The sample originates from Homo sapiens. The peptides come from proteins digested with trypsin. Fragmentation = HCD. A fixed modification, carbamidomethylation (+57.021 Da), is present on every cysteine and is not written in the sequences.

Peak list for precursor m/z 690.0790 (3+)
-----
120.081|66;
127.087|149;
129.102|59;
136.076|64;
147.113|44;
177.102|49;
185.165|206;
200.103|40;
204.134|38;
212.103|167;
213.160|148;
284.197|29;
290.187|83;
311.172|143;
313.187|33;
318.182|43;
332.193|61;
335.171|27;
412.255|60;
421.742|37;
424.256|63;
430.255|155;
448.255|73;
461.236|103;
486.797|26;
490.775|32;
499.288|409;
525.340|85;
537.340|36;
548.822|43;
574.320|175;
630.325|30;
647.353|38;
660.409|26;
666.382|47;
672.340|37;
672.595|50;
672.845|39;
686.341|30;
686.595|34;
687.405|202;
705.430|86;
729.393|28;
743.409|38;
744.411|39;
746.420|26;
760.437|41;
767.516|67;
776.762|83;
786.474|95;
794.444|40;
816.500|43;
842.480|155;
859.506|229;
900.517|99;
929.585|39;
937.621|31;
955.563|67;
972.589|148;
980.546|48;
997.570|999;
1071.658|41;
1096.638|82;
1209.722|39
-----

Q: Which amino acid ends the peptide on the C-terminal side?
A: It is lysine (K).

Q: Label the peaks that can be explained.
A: 147.113 [y1], 204.134 [y2], 332.193 [y3], 461.236 [y4], 574.320 [y5], 687.405 [y6], 786.474 [y7], 900.517 [y8], 997.570 [y9], 499.288 [y9++], 1096.638 [y10], 548.822 [y10++], 1209.722 [y11], 213.160 [b2], 284.197 [b3], 412.255 [b4], 525.340 [b5], 859.506 [b7], 430.255 [b7++], 972.589 [b8], 486.797 [b8++], 1071.658 [b9], 129.102 [y1-H2O], 980.546 [y9-NH3], 490.775 [y9-NH3++], 842.480 [b7-NH3], 421.742 [b7-NH3++], 955.563 [b8-NH3], 185.165 [a2], 200.103 [int. AQ], 212.103 [int. PN], 311.172 [int. VPN], 313.187 [int. AQL], 335.171 [int. YK[+43.0058]], 424.256 [int. IVPN], 448.255 [int. LYK[+43.0058]], 537.340 [int. PNVLL], 666.382 [int. PNVLLE], 136.076 [imm Y]

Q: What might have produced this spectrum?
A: LVAQLYK[+43.0058]IVPNVLLEQGK
Certainty: almost certain

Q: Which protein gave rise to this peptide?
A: Citrate synthase, mitochondrial (CS, O75390), residues 376 to 393.

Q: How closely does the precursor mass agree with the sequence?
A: m/z (calc) = 690.0770; error = +2.9 ppm.